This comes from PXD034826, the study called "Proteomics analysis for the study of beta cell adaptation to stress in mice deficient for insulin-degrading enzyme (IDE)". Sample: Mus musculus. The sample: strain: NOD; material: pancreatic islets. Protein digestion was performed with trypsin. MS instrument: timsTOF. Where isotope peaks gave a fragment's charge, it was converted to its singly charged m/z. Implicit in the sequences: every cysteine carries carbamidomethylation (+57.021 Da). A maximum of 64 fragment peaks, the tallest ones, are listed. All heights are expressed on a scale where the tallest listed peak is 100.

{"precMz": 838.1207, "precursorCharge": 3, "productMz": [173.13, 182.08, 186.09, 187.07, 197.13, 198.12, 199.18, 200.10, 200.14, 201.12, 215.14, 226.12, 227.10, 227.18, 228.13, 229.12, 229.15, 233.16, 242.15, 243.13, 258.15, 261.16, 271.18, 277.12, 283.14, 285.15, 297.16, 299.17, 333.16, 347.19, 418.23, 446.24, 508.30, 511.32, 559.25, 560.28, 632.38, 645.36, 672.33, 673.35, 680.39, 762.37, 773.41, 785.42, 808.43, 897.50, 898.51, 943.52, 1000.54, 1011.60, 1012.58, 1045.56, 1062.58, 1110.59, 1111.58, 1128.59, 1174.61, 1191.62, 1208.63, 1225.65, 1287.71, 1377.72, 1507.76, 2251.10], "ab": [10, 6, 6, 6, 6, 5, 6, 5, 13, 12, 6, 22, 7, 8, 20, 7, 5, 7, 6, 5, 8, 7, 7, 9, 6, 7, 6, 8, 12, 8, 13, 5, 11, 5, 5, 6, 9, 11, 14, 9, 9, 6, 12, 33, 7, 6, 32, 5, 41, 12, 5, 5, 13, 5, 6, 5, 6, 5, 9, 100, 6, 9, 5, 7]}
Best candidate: LPEFGQLILFEPQGGLQNIAAEK
Chance of being right: 98%
Next best: none close
Modified residues: none
Chemical formula: C116H182N28O34
Calculated mass: 2511.3373 Da
Mass error: +1.2 ppm
Precursor neutral mass: 2511.340 Da
Order taken from the database: L1-Q6, F10-E11, G15-L16, N18-I19, A21-K23
Fragment matches:
y12: 1225.65
y10: 1000.54
b7: 785.42
b8: 898.51
int. PQ: 226.12
int. NI: 228.13
b6: 672.33
y4: 418.23
int. NI-CO: 200.14
int. FGQ: 333.16
b9: 1011.60
y7: 773.41
y6: 645.36
int. EF: 277.12
y12-NH3: 1208.63
y3: 347.19
int. LI: 227.18
int. GQL: 299.17
y2-H2O: 258.15
int. LF-CO: 233.16
int. LF: 261.16
int. PE: 227.10
y11-NH3: 1111.58
int. PQG: 283.14
int. LI-CO: 199.18
int. GQ: 186.09
int. QL: 242.15
b11: 1287.71
y9: 943.52
int. PQ-CO: 198.12
y22-NH3^2: 1191.62
y11: 1128.59
int. FGQL: 446.24
y11-H2O: 1110.59